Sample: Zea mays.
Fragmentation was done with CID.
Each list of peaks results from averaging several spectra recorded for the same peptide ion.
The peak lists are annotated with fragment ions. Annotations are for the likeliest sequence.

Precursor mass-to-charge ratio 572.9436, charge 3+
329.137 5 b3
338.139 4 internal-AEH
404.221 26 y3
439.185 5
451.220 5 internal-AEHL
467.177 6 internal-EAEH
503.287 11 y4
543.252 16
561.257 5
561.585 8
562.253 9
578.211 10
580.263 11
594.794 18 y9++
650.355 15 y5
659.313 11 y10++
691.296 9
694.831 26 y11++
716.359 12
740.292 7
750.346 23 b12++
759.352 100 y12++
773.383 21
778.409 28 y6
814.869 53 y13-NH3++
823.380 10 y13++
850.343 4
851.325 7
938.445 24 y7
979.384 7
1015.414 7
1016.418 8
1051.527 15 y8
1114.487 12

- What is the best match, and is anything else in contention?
  AQEAEHLC[Carbamidomethyl]QFVWAK
Estimated probability: 0.99

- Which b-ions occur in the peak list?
  b3 and b12.

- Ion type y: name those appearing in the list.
  y3, y4, y5, y6, y7, y8, y9, y10, y11, y12 and y13.

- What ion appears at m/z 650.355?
  You are looking at y5 at m/z 650.355, which corresponds to the last 5 residues (FVWAK), charge 1+.

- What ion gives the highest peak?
  At m/z 759.352 the ion is y12++, which denotes the last 12 residues (EAEHLCQFVWAK), charge 2+.